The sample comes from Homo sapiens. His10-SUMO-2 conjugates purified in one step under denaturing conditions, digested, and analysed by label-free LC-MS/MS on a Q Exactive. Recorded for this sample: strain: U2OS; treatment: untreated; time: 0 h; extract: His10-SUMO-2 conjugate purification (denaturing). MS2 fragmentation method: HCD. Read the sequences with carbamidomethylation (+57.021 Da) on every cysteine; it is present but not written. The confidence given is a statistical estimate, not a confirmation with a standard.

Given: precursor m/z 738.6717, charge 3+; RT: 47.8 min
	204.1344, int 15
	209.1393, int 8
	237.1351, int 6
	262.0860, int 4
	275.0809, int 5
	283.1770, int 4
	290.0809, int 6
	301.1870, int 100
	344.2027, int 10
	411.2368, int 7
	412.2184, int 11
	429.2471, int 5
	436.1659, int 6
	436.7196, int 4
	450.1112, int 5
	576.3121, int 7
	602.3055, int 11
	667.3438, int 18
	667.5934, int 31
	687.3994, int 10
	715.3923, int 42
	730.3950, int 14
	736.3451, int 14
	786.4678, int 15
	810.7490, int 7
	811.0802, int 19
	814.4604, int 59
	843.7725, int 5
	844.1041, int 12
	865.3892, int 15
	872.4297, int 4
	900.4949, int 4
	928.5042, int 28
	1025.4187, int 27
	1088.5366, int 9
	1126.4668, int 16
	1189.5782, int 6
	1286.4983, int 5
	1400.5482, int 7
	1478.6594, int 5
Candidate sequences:
1. AIRCTLVNCTCECFQPGK | 0.99
Precursor mass error: +3.7 ppm; Intensity explained: 76%; Bonds covered: 12 of 17; Source protein: Zinc finger protein basonuclin-2 (BNC2, Q6ZN30); Species: Homo sapiens
Fragment annotation:
| m/z | ion |
|---|---|
| 204.13 | y2 |
| 262.09 | CT internal |
| 275.08 | NC internal |
| 283.18 | y3-18 |
| 290.08 | CE internal |
| 301.19 | y3 |
| 411.24 | y4-18 |
| 412.22 | y4-17 |
| 429.25 | y4 |
| 436.17 | CFQ internal |
| 450.11 | CEC internal |
| 576.31 | y5 |
| 602.31 | b5 |
| 687.40 | a6 |
| 715.39 | b6 |
| 736.35 | y6 |
| 786.47 | a7 |
| 814.46 | b7 |
| 865.39 | y7 |
| 928.50 | b8 |
| 1025.42 | y8 |
| 1088.54 | b9 |
| 1126.47 | y9 |
| 1189.58 | b10 |
| 1286.50 | y10 |
| 1400.55 | y11 |
| 1478.66 | b12 |